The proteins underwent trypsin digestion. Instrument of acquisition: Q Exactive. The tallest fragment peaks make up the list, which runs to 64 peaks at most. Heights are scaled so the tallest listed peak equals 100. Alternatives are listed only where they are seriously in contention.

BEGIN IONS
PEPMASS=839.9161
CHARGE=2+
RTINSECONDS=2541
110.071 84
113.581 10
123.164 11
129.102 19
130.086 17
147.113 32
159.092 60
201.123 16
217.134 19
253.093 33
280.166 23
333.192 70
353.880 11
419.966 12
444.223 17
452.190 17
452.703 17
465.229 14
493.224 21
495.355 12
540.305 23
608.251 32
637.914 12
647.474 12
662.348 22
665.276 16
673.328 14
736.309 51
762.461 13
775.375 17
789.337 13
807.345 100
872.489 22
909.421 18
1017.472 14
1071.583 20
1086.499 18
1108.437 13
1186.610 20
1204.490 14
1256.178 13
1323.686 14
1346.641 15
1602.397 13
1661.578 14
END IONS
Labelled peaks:
m/z 147.113: y1 +K
m/z 333.192: y2 +W
m/z 662.348: y5 +SLE
m/z 872.489: y7 +PI
m/z 1071.583: y10 +GAA
m/z 1186.610: y11 +D
m/z 493.224: b4
m/z 608.251: b5 +D
m/z 665.276: b6 +G
m/z 736.309: b7 +A
m/z 807.345: b8 +A
m/z 452.703: b9++ +P
m/z 1346.641: b13
m/z 129.102: y1-H2O
m/z 130.086: y1-NH3
m/z 444.223: y3-H2O
m/z 789.337: b8-H2O
m/z 1086.499: b11-H2O
m/z 465.229: a4
m/z 201.123: internal-IS
m/z 253.093: internal-HD
m/z 540.305: internal-PISLE
m/z 110.071: imm(H)
m/z 159.092: imm(W)
Plausible peptides:
1) C[Pyro-carbamidomethyl]LVHDGAAPISLEWK, 70%
2) other, 30%